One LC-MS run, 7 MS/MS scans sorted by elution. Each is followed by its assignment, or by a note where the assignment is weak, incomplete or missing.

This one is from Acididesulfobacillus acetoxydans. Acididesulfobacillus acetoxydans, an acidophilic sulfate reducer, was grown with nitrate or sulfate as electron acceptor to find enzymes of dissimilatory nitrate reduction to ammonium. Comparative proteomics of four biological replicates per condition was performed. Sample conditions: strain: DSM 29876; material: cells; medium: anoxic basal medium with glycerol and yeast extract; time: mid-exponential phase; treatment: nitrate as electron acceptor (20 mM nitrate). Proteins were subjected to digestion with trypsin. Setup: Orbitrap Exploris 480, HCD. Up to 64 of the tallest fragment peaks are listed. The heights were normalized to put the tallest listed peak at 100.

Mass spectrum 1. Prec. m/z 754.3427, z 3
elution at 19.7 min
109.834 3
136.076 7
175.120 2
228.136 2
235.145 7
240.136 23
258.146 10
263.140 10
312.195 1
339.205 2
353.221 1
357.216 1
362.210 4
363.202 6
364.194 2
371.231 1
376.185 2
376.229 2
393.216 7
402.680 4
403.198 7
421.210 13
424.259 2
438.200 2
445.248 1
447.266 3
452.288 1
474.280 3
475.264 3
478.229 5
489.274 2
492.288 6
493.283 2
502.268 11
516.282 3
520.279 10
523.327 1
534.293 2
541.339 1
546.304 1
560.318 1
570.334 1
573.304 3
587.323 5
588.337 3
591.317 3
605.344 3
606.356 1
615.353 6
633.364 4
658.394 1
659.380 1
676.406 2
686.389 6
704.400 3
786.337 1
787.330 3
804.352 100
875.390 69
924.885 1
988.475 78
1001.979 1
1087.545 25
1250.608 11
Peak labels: none
ID: none found
Several fragments fit a peptide of similar m/z: GTVYVLAPNDDTSR/2 at m/z 754.38, with y1 175.120, b3 258.146, b4 421.210, y4 478.229, b5 520.279, b6 633.364, b7 704.400, y7 804.352, y8 875.390, y9 988.475, y10 1087.545, y11 1250.608

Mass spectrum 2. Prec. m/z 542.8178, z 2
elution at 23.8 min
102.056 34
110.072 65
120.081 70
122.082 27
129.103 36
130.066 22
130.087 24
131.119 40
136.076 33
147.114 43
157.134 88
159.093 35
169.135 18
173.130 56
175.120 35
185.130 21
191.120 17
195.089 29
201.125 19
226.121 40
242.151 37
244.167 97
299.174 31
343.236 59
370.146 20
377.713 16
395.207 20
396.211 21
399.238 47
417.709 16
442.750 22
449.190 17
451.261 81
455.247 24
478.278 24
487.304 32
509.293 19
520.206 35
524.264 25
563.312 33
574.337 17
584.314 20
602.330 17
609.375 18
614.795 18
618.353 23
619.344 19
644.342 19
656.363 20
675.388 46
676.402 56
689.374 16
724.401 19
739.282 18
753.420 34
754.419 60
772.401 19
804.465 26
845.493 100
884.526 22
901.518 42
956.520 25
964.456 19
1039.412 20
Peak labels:
* 129.103 = y1-H2O
* 130.087 = y1-NH3
* 147.114 = y1
* 173.130 = a2
* 201.125 = b2
* 244.167 = y2
* 884.526 = y8
ID: TVTLTLPDPK - very low, 35%

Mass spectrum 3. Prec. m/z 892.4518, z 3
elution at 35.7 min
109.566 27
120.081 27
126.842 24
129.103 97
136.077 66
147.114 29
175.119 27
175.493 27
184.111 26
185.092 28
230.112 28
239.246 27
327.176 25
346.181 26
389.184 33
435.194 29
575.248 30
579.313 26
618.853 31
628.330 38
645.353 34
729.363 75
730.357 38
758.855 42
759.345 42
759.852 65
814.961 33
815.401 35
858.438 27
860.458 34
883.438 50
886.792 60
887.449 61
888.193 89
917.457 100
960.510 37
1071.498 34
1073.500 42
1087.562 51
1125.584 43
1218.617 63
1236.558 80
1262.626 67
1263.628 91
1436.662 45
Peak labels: none
ID: unknown

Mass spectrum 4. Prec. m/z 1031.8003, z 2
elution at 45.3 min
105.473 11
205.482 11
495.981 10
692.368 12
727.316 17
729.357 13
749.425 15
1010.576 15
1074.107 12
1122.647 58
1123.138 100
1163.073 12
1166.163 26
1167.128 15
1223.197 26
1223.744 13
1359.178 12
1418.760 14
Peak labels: none
ID: no reliable match

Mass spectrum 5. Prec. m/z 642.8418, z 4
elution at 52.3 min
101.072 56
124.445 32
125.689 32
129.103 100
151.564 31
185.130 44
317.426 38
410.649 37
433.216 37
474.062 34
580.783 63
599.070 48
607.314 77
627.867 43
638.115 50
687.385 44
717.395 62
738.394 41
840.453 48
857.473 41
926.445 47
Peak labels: none
ID: no confident match

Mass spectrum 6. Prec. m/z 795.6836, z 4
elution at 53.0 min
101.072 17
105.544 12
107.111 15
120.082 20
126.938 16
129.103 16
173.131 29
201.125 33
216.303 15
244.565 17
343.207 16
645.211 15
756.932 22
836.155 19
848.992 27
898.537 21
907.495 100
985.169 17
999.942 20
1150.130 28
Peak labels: none
ID: no peptide assigned

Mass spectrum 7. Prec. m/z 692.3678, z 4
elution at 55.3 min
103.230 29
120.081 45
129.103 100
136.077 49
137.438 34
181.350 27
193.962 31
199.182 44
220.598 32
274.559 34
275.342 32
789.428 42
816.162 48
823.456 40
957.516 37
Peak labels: none
ID: unassigned